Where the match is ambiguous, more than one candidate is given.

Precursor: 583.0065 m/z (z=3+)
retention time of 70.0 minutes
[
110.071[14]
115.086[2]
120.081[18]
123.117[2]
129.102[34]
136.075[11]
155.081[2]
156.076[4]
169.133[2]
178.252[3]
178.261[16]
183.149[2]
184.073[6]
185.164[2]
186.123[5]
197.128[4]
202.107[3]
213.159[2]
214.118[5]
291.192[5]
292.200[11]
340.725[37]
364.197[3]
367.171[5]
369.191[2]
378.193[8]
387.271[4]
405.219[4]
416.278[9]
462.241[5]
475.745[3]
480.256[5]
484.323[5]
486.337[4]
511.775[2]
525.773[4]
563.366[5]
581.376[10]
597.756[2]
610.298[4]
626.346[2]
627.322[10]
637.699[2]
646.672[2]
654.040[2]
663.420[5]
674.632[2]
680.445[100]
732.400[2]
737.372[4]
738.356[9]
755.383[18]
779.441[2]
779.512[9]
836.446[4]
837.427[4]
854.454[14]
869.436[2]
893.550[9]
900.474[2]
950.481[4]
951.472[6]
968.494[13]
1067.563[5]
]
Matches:
1. QTHIFQVNVPPVIRV (firm, 99%)
Formula: C81H131N23O20 | Cleavages seen: 10 of 14 | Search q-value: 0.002 | Protein's organism: Homo sapiens | Observed mass: 1745.998 Da | Residues whose order the peaks leave open: Q1-H3, I13-V15
Peak assignments: 387.271: y(3), 486.337: y(4), 292.200: y(5)²⁺, 680.445: y(6), 340.725: y(6)²⁺, 779.512: y(7), 893.550: y(8), 367.171: b(3), 480.256: b(4), 627.322: b(5), 755.383: b(6), 378.193: b(6)²⁺, 854.454: b(7), 968.494: b(8), 1067.563: b(9), 663.420: y(6)-NH3, 462.241: b(4)-H2O, 610.298: b(5)-NH3, 737.372: b(6)-H2O, 738.356: b(6)-NH3, 369.191: b(6)-H2O²⁺, 836.446: b(7)-H2O, 837.427: b(7)-NH3, 950.481: b(8)-H2O, 951.472: b(8)-NH3, 475.745: b(8)-H2O²⁺, 525.773: b(9)-NH3²⁺, 169.133: internal VP-CO, 185.164: internal VI-CO, 186.123: internal VN-CO, 197.128: internal VP, 213.159: internal VI, 214.118: internal VN, 563.366: internal PPVIR, 110.071: Imm-H, 120.081: Imm-F

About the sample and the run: The sample material stems from Homo sapiens. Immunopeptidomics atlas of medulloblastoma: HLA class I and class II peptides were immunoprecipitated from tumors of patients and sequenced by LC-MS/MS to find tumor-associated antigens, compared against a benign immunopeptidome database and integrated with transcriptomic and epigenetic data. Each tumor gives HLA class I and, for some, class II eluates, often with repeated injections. The sample: material: brain tumor tissue; clinical group: medulloblastoma; extract: HLA class II immunoprecipitation (Tü39 and L243). No protease step here; the peptides were measured undigested. Spectra from Orbitrap Fusion Lumos, fragmentation method HCD.